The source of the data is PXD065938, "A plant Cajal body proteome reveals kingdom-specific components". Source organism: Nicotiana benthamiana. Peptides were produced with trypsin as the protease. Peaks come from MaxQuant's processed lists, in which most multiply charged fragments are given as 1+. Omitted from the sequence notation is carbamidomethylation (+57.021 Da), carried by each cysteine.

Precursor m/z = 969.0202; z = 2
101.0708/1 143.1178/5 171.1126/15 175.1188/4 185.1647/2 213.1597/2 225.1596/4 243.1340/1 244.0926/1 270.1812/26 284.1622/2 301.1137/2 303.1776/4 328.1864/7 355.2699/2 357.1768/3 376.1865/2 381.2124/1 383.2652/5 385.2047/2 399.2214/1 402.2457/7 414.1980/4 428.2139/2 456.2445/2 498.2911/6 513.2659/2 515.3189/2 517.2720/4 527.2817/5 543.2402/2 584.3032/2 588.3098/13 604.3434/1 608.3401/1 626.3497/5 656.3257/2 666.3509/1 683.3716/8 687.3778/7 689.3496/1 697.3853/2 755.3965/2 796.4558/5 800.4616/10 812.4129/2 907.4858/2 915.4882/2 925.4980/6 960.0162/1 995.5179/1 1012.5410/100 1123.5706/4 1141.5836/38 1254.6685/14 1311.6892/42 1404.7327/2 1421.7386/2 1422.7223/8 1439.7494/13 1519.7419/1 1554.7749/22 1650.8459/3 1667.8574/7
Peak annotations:
* 175.1188 = y1 +R
* 303.1776 = y2 +Q
* 402.2457 = y3 +V
* 517.2720 = y4 +D
* 588.3098 = y5 +A
* 687.3778 = y6 +V
* 800.4616 = y7 +L
* 915.4882 = y8 +D
* 1012.5410 = y9 +P
* 1141.5836 = y10 +E
* 1254.6685 = y11 +L
* 1311.6892 = y12 +G
* 1439.7494 = y13 +Q
* 1554.7749 = y14 +D
* 1667.8574 = y15 +L
* 171.1126 = b2 +AV
* 270.1812 = b3 +V
* 383.2652 = b4 +L
* 498.2911 = b5 +D
* 626.3497 = b6 +Q
* 683.3716 = b7 +G
* 796.4558 = b8 +L
* 925.4980 = b9 +E
* 995.5179 = y9-NH3
* 1123.5706 = y10-H2O
* 1421.7386 = y13-H2O
* 1422.7223 = y13-NH3
* 1650.8459 = y15-NH3
* 608.3401 = b6-H2O
* 666.3509 = b7-NH3
* 907.4858 = b9-H2O
* 143.1178 = a2
* 355.2699 = a4
* 960.0162 = precursor-H2O 2+
* 185.1647 = int(VL-CO)
* 213.1597 = int(VL)
* 243.1340 = int(LE)
* 244.0926 = int(DQ)
* 301.1137 = int(DQG)
* 328.1864 = int(VLD)
* 357.1768 = int(LDQ)
* 385.2047 = int(VADV)
* 399.2214 = int(DLVA)
* 414.1980 = int(LDQG)
* 428.2139 = int(QGLE)
* 456.2445 = int(VLDQ)
* 101.0708 = Q immonium
First choice: AVVLDQGLEPDLVADVQR
Confidence: almost certain
Theoretical neutral mass: 1936.0266 Da | Precursor mass error: -0.4 ppm | Bond coverage: 16 of 17 | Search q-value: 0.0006 | Stretches of unproven order: A1-V2